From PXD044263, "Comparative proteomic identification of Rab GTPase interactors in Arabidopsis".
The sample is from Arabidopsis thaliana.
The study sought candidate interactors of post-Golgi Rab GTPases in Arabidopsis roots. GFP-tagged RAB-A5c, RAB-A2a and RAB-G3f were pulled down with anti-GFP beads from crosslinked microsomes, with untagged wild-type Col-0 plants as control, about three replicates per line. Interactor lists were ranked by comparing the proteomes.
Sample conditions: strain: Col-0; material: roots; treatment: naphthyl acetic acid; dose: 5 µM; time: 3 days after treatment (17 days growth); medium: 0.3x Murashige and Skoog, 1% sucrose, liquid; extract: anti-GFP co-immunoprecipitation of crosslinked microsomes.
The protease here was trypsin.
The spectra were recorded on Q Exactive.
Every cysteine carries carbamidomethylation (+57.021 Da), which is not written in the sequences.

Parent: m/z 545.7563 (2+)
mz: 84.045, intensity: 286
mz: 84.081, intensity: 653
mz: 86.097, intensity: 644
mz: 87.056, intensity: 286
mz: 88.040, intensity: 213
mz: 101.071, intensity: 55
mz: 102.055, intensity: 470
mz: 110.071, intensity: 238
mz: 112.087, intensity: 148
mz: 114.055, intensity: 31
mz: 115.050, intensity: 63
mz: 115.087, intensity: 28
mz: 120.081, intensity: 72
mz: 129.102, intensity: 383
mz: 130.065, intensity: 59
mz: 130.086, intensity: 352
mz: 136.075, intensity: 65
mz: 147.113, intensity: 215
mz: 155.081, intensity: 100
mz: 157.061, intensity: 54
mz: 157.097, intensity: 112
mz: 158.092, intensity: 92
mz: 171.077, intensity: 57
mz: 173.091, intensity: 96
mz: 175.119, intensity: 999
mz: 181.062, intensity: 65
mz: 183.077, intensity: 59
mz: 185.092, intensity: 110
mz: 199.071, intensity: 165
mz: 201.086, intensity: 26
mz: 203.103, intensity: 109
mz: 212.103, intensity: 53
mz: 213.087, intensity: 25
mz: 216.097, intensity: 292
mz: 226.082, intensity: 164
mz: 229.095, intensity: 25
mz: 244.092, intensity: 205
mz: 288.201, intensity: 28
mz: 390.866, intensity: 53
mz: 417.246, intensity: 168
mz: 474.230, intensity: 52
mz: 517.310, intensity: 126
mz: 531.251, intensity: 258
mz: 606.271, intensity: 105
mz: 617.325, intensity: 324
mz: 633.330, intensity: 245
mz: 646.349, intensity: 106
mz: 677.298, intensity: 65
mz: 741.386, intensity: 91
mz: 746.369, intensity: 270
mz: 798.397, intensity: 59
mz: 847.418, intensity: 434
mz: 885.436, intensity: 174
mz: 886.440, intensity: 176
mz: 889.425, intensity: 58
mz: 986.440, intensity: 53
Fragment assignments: 84.045 (imm(E-H2O)); 86.097 (imm(L/I)); 87.056 (a1); 102.055 (imm(E)); 112.087 (imm(R-NH3)); 158.092 (y1-NH3); 175.119 (y1); 216.097 (a2); 226.082 (b2-H2O); 244.092 (b2); 417.246 (y3); 617.325 (y5); 746.369 (y6); 847.418 (y7)
Potential peptides:
1. NETEAELER 0.99
Mods: none
Elemental formula: C43H71N13O20
Error: +3.9 ppm
Intensity explained: 48%
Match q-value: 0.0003
Neutral mass: 1089.498 Da